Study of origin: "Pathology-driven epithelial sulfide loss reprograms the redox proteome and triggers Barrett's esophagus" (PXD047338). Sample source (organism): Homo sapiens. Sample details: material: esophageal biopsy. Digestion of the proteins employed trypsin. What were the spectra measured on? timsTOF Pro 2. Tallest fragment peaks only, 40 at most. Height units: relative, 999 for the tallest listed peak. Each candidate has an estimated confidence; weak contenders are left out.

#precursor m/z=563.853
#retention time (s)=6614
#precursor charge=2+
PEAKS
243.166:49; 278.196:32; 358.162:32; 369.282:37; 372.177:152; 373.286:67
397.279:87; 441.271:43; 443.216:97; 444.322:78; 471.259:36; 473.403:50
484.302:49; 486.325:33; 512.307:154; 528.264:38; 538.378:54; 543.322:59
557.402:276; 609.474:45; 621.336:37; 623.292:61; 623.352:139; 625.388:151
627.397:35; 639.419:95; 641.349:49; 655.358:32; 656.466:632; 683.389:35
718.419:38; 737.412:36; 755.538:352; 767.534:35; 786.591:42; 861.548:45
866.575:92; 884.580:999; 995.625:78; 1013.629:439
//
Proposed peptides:
1. LEEVVLALLK (0.99)
Formula: C53H95N11O15
Theoretical neutral mass: 1125.7009 Da
Intensity explained: 70%
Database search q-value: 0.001
Stretches of unproven order: L8-K10
Explained peaks:
  243.166 y2-NH3
  358.162 internal-EEV
  372.177 b3
  373.286 y3
  397.279 internal-VLAL
  441.271 internal-EVVL
  444.322 y4
  557.402 y5
  656.466 y6
  683.389 b6
  755.538 y7
  866.575 y8-H2O
  884.580 y8
  995.625 y9-H2O
  1013.629 y9